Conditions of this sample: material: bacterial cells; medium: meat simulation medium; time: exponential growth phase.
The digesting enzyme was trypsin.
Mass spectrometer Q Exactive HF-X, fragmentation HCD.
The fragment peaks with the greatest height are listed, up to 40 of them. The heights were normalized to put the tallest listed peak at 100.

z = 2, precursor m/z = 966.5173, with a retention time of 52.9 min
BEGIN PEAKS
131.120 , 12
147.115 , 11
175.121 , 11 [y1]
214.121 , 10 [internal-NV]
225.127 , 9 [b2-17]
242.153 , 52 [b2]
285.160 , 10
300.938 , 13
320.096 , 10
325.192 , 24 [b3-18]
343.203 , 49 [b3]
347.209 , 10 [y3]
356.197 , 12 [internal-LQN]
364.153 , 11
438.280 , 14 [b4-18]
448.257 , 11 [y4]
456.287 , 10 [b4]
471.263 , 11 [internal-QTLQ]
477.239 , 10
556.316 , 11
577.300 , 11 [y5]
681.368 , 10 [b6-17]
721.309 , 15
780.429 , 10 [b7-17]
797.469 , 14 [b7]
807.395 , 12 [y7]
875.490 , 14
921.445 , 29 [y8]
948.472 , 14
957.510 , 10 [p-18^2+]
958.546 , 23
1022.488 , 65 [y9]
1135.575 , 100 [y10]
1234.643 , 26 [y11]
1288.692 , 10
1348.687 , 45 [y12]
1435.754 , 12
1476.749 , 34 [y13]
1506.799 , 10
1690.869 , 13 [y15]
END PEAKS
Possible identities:
#1 IQTLQNVLTNTEETATR [99%]
Calculated monoisotopic mass: 1930.9960 Da
Intensity explained: 77%
Precursor neutral mass: 1931.020 Da